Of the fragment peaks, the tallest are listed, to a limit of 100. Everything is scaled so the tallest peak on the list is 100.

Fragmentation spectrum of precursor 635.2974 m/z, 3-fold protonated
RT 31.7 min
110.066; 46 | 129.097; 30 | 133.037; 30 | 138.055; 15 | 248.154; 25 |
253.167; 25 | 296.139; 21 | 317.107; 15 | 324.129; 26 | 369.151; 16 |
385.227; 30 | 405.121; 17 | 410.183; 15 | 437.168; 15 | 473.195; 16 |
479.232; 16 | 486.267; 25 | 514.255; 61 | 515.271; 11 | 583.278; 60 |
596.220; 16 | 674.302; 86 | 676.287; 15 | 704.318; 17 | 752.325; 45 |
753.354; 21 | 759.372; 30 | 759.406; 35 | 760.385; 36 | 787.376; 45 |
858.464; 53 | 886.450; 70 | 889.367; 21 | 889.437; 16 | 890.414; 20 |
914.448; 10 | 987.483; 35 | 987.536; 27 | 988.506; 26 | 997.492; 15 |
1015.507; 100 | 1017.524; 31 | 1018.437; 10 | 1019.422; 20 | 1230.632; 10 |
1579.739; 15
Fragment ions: 479.232 -> y(4), 752.325 -> y(7), 889.367 -> y(8), 1018.437 -> y(9), 385.227 -> b(3), 514.255 -> b(4), 674.302 -> b(5), 787.376 -> b(6), 886.450 -> b(7), 1015.507 -> b(8), 253.167 -> b(2)-NH3, 997.492 -> b(8)-H2O, 704.318 -> b(12)-H2O 2+, 486.267 -> a(4)
Leading candidate: LRDEC(cam)IVEHGESAC(cam)TK, secure
PTMs: carbamidomethylation on C5 and carbamidomethylation on C14; Calculated monoisotopic mass: 1902.8564 Da; Cleavages seen: 8 of 15; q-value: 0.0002; Residues whose order the peaks leave open: L1-D3, G10-S12, A13-K16

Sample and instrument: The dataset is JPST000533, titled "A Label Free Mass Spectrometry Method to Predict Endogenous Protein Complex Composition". Taxonomy: Arabidopsis thaliana. Protein digestion was performed with trypsin.